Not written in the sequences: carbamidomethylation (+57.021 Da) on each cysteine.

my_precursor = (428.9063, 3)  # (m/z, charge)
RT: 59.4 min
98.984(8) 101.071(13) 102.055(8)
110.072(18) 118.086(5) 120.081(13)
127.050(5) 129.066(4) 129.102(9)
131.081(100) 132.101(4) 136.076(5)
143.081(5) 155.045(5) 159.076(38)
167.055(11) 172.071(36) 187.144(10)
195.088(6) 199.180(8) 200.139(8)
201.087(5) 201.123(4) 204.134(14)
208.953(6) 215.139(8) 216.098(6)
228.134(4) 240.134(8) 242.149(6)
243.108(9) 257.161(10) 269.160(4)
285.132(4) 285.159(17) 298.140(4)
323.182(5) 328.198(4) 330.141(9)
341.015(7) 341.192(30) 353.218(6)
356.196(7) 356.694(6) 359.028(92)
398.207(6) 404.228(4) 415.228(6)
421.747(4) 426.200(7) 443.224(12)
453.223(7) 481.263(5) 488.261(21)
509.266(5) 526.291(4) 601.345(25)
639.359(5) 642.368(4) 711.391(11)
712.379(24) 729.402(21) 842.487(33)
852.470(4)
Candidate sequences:
1) SAGNILQLFHGK (0.99)
PTMs: none
Formula: C58H93N17O16
Monoisotopic mass: 1283.6986 Da
Mass error: -1.2 ppm
Cleavages seen: 9 of 11
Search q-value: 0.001
Protein: Heparin cofactor 2 (SERPIND1, P05546)
Position in protein: 109-120
Taxon: Homo sapiens
Assigned peaks: 204.134 y2, 341.192 y3, 488.261 y4, 601.345 y5, 729.402 y6, 842.487 y7, 421.747 y7^2+, 159.076 b2, 216.098 b3, 330.141 b4, 443.224 b5, 129.102 y1-18, 323.182 y3-18, 712.379 y6-17, 356.694 y6-17^2+, 426.200 b5-17, 131.081 a2, 415.228 a5, 129.066 internal-AG, 172.071 internal-GN, 195.088 internal-HG, 200.139 internal-NI-28, 228.134 internal-NI, 242.149 internal-LQ, 243.108 internal-AGN, 101.071 Q immonium, 110.072 H immonium, 120.081 F immonium

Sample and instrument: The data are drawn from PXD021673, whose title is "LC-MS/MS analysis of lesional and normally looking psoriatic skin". In terms of species, the sample is from Homo sapiens. Recorded for this sample: material: healthy skin; clinical group: healthy volunteer. Digestion was done with trypsin. Instrument: Q Exactive (fragmentation by HCD).